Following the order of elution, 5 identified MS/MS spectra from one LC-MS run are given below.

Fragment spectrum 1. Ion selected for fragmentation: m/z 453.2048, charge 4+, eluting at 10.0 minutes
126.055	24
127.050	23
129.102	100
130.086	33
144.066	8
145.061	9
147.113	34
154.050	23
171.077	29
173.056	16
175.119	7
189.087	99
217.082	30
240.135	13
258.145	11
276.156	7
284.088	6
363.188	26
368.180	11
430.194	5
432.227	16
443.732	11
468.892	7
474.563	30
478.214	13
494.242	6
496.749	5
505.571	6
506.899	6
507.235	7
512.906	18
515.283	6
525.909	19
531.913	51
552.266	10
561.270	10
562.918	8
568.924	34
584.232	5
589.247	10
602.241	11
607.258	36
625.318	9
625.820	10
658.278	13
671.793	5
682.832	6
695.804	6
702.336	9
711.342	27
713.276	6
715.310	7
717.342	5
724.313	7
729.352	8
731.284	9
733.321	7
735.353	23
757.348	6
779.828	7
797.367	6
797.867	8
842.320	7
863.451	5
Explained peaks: y1 +K = 147.113 | y2 +E = 276.156 | y3 +S = 363.188 | y4 +D = 478.214 | y5 +E = 607.258 | y6 +K = 735.353 | y6^2+ = 368.180 | y7 +K = 863.451 | y7^2+ = 432.227 | y8^2+ +E = 496.749 | y9^2+ +E = 561.270 | y10^2+ +K = 625.318 | y11^2+ +D = 682.832 | y12^2+ +G = 711.342 | y12^3+ = 474.563 | y13^3+ +D = 512.906 | y14^2+ +G = 797.367 | y14^3+ = 531.913 | b2 +SE = 217.082 | b13^2+ = 724.313 | y1-18 = 129.102 | y1-17 = 130.086 | y2-18 = 258.145 | y5-18 = 589.247 | y6-18 = 717.342 | y9-18^2+ = 552.266 | y12-18^2+ = 702.336 | b13-18^2+ = 715.310 | a2 = 189.087 | int(GD-28) = 145.061 | int(GD) = 173.056 | int(GDKE) = 430.194 | int(KEEK) = 515.283 | y10^2+ iso1 = 625.820 | y14^2+ iso1 = 797.867
Hits:
#1 SEGDGDKEEKKEDSEK (confidence 0.99)

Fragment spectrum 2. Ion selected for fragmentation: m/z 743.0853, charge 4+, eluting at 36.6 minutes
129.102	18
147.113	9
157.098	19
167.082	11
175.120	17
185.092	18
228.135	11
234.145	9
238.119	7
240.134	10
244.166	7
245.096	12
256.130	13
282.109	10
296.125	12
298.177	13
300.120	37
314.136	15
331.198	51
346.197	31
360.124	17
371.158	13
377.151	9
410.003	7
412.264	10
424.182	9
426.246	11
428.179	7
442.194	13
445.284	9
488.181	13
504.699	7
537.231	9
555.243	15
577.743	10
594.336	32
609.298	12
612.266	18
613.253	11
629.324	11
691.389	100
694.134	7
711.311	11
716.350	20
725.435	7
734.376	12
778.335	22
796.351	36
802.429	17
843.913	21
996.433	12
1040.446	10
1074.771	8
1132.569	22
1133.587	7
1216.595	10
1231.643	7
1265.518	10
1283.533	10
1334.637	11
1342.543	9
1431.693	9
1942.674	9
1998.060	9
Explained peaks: y1 +K = 147.113 | y4 +AHA = 426.246 | y6 +PA = 594.336 | y7 +P = 691.389 | y7^2+ = 346.197 | y11 = 1132.569 | y13 +SD = 1334.637 | y14 +P = 1431.693 | y14^2+ = 716.350 | y17^2+ +PSA = 843.913 | b2 +SP = 185.092 | b4 +GE = 371.158 | b5 +G = 428.179 | b7 +PS = 612.266 | b9 +PS = 796.351 | b11 +PM[+15.9949] = 1040.446 | b13 +DQ = 1283.533 | y1-18 = 129.102 | y8-17 = 802.429 | b2-18 = 167.082 | b9-18 = 778.335 | b13-18 = 1265.518 | a2 = 157.098 | int(PSA-18) = 238.119 | int(PAA) = 240.134 | int(PM[+15.9949]) = 245.096 | int(PSA) = 256.130 | int(PSD-18) = 282.109 | int(DPT-18) = 296.125 | int(PSD) = 300.120 | int(DPT) = 314.136 | int(PM[+15.9949]D) = 360.124 | int(PTDQ) = 442.194 | int(PM[+15.9949]DQ) = 488.181 | int(PSAPSD) = 555.243 | int(PSDPTD) = 613.253
Hits:
#1 SPGEGPSPSPM[+15.9949]DQPSAPSDPTDQPPAAHAK (confidence 0.90)

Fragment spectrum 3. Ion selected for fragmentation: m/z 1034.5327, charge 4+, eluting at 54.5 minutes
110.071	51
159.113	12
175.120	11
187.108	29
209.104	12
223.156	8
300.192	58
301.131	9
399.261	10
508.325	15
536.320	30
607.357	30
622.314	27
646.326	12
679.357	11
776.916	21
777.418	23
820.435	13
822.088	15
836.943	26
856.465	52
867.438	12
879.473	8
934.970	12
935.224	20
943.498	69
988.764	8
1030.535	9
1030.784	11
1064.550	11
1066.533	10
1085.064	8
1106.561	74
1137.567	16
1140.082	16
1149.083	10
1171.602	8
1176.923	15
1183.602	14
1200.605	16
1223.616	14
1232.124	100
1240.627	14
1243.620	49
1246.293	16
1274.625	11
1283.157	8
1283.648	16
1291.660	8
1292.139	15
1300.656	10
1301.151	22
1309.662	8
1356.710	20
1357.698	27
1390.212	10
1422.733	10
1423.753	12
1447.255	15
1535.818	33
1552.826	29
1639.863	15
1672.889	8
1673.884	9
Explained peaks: y1 +R = 175.120 | y7 = 856.465 | y8 +S = 943.498 | y9 +Y = 1106.561 | y10 +H = 1243.620 | y10^2+ = 622.314 | y11 +I = 1356.710 | y13 +PV = 1552.826 | y13^2+ = 776.916 | y14 +S = 1639.863 | y14^2+ = 820.435 | y20^2+ = 1140.082 | y21^2+ +S = 1183.602 | y22^2+ +P = 1232.124 | y23^2+ +H = 1300.656 | y23^3+ = 867.438 | y33^3+ = 1176.923 | y34^3+ +A = 1200.605 | y35^3+ +H = 1246.293 | b2 +SV = 187.108 | b3 +L = 300.192 | b4 +V = 399.261 | b5 +H = 536.320 | b6 +A = 607.357 | b9 +GSQ = 879.473 | b11 +GQ = 1064.550 | b14 +SSA = 1309.662 | b15 +L = 1422.733 | b16 +L = 1535.818 | b17 +H = 1672.889 | b17^2+ = 836.943 | b22^2+ = 1085.064 | b23^2+ +Q = 1149.083 | b28^2+ = 1390.212 | b36^3+ = 1240.627 | y22-17^2+ = 1223.616 | b14-18^2+ = 646.326 | b26-18^2+ = 1283.157 | b26-17^2+ = 1283.648 | a2 = 159.113 | a5 = 508.325 | int(HA) = 209.104 | int(HY) = 301.131 | imm(H) = 110.071 | y13^2+ iso1 = 777.418 | y23^2+ iso1 = 1301.151 | b17 iso1 = 1673.884
Hits:
#1 SVLVHAGSQGQSSALLHPSPTNQQASPVIHYSPTNQQLR (confidence 0.99)

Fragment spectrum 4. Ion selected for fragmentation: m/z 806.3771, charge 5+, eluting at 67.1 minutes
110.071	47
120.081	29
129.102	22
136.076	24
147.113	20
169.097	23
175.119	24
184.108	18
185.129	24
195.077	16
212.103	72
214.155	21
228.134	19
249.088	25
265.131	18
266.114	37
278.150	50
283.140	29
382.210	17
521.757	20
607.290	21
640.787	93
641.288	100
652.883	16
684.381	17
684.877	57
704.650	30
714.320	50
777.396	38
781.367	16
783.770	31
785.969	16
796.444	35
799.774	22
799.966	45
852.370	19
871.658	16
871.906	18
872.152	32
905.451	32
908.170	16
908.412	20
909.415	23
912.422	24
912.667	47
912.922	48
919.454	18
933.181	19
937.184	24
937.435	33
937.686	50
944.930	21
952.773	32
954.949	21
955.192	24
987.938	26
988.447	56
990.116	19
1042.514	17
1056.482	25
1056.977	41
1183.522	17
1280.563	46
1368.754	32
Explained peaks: y1 +R = 175.119 | y5 = 607.290 | y7 +AV = 777.396 | y8 +Q = 905.451 | y9 +H = 1042.514 | y9^2+ = 521.757 | y15^2+ = 852.370 | y18^2+ +SAL = 987.938 | y19^2+ +H = 1056.482 | y19^3+ = 704.650 | b2 +NP = 212.103 | b3 +A = 283.140 | b4 +V = 382.210 | b2-17 = 195.077 | b3-18 = 265.131 | b3-17 = 266.114 | a2 = 184.108 | imm(H) = 110.071 | imm(F) = 120.081 | imm(Y) = 136.076 | y18^2+ iso1 = 988.447 | y19^2+ iso1 = 1056.977
Hits:
#1 NPAVYNFTHQGAGLNMTVHSALDSDEQSHQAVTEAMR isolated at M+1 (confidence 0.85)

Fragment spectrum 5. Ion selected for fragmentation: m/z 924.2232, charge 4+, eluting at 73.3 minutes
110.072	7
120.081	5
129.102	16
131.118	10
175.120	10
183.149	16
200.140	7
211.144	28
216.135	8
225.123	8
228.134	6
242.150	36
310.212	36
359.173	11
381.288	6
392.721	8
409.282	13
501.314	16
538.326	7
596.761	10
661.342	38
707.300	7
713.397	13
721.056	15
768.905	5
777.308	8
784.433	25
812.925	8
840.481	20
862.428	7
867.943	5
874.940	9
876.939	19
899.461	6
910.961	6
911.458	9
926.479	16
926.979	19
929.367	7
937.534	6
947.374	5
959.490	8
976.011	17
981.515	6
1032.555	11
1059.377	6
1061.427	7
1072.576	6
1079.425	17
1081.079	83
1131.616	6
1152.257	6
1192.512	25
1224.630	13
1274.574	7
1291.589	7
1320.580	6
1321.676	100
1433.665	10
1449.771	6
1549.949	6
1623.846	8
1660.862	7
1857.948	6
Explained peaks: y1 +R = 175.120 | y4 +KTP = 501.314 | y6 +PD = 713.397 | y7 +A = 784.433 | y7^2+ = 392.721 | y8 +D = 899.461 | y11 +PEV = 1224.630 | y12 +P = 1321.676 | y12^2+ = 661.342 | y13 +K = 1449.771 | y14^2+ +S = 768.905 | y15 +S = 1623.846 | y16^2+ +E = 876.939 | y17^2+ +V = 926.479 | y18^2+ +V = 976.011 | y19^2+ +L = 1032.555 | y20^2+ +P = 1081.079 | y20^3+ = 721.056 | b2 +LQ = 242.150 | b12 = 1320.580 | b13 +L = 1433.665 | y16-18^2+ = 867.943 | y20-17^2+ = 1072.576 | b2-17 = 225.123 | int(PL-28) = 183.149 | int(NL-28) = 200.140 | int(PL) = 211.144 | int(SK) = 216.135 | int(NL) = 228.134 | int(LVP) = 310.212 | int(PFN) = 359.173 | int(VPLV) = 409.282 | int(PLVVE) = 538.326 | imm(F) = 120.081 | y17^2+ iso1 = 926.979
Hits:
#1 LQPFNSSEDSTNLVPLVVESSKPPEVDAPDKTPR isolated at M+1 (confidence 0.90)

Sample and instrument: The biological material was derived from Homo sapiens. Enzymatic digestion was performed using trypsin. Note that fragmentation was by HCD.